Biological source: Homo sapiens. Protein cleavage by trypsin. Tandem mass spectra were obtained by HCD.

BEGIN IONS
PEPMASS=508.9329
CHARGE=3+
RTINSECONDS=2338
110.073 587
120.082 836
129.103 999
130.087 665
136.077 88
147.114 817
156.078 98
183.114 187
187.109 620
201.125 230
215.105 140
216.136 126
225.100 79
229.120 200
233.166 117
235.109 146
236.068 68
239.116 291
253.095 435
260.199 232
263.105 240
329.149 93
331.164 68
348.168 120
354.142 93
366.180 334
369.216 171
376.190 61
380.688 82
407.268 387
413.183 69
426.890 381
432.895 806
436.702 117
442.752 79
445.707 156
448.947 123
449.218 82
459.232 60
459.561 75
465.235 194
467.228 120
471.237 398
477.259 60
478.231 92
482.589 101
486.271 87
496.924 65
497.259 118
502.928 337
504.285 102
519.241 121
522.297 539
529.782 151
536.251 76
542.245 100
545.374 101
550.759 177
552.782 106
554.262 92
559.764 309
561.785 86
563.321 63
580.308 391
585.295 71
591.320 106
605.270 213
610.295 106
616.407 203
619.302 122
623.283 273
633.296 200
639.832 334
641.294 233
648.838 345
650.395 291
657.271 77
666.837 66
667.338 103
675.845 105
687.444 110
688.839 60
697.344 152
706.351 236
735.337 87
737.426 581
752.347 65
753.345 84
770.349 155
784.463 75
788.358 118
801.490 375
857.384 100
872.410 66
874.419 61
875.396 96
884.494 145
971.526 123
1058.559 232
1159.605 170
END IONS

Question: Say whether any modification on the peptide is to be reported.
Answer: No modification to report.

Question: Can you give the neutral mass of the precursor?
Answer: It is 1523.777 Da, since (m/z − 1.00728) × 3 gives that value.

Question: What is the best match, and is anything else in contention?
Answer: LDHTSSFSKDFLK - secure, 99%

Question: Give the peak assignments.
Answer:
- 129.103: y1-H2O
- 120.082: imm F
- 147.114: y1
- 432.895: y11+++
- 130.087: y1-NH3
- 110.073: imm H
- 737.426: y6
- 522.297: y4
- 253.095: DH internal
- 471.237: y12+++
- 580.308: y10++
- 407.268: y3
- 648.838: y11++
- 502.928: precursor-H2O+++
- 366.180: b3
- 639.832: y11-H2O++
- 559.764: b10++
- 650.395: y5
- 239.116: HT internal
- 623.283: b6-H2O
- 263.105: DF internal
- 706.351: y12++
- 641.294: b6
- 1058.559: y9
- 260.199: y2
- 201.125: a2
- 633.296: b11++
- 229.120: b2
- 550.759: b10-H2O++
- 369.216: y6++
- 1159.605: y10
- 770.349: b7-H2O
- 697.344: y12-H2O++
- 529.782: y9++
- 235.109: SF internal
- 884.494: y7
- 216.136: SK internal
- 971.526: y8
- 348.168: b3-H2O
- 467.228: b4
- 788.358: b7
- 504.285: y4-H2O
- 857.384: b8-H2O
- 875.396: b8
- 354.142: DHT internal
- 478.231: FSKD internal
- 554.262: b5
- 486.271: y8++
- 449.218: b4-H2O
- 225.100: DH-CO internal
- 442.752: y7++
- 536.251: b5-H2O
- 413.183: HTSS internal
- 331.164: SKD internal
- 376.190: DFL internal
- 477.259: y8-H2O++